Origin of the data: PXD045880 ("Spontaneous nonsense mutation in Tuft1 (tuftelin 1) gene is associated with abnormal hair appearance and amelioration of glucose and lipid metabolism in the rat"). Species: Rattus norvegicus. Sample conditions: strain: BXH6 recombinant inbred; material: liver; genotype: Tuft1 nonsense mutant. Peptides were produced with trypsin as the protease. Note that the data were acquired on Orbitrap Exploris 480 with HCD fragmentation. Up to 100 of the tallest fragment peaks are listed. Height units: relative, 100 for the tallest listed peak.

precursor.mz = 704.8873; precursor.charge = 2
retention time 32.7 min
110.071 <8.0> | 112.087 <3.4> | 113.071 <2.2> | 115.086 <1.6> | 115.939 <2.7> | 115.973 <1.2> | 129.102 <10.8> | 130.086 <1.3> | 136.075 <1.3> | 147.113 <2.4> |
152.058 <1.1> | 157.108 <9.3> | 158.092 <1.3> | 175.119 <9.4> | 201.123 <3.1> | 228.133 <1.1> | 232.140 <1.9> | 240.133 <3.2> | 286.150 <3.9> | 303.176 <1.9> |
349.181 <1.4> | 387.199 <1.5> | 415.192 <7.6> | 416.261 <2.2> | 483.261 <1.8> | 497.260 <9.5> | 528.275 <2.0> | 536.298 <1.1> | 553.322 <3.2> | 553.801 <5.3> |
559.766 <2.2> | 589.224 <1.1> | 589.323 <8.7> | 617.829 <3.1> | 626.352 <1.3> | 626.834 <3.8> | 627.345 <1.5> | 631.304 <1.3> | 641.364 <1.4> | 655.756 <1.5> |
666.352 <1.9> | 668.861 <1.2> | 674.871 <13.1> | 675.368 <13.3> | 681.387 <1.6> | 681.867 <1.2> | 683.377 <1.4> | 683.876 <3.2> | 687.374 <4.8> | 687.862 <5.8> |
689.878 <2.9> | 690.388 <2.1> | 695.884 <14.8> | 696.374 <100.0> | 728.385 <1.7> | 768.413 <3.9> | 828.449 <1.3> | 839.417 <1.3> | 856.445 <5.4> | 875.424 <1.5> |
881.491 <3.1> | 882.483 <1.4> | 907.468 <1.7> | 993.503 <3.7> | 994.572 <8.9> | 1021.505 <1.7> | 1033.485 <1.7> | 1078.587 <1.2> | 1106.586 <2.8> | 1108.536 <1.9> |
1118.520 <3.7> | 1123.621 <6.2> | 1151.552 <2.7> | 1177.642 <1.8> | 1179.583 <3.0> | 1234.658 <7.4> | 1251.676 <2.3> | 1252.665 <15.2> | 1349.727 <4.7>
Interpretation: REELLSQHLAGR
Reliability: 99%
Mods: none
Molecular formula: C59H101N21O19
Monoisotopic mass: 1407.7583 Da
Precursor error: +1.3 ppm
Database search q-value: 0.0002
Protein's organism: Rattus norvegicus
Neutral mass: 1407.760 Da
Residues the ladder does not order: none
Peak annotations: 696.374 precursor-17^2+; 1252.665 y11; 695.884 precursor-18^2+; 497.260 b8^2+; 175.119 y1; 157.108 y1-18; 994.572 y9; 589.323 b10^2+; 110.071 imm H; 415.192 b3; 1234.658 b11; 1123.621 y10; 856.445 b7; 553.801 b9^2+; 286.150 b2; 768.413 y7; 626.834 y11^2+; 993.503 b8; 112.087 imm R-17; 553.322 y5; 617.829 b11^2+; 201.123 LS internal; 881.491 y8; 1106.586 b9; 416.261 y4; 528.275 b4; 232.140 y2; 303.176 y3; 1177.642 b10; 728.385 b6; 681.387 y6; 387.199 a3; 641.364 b5; 839.417 b7-17; 158.092 y1-17; 536.298 y5-17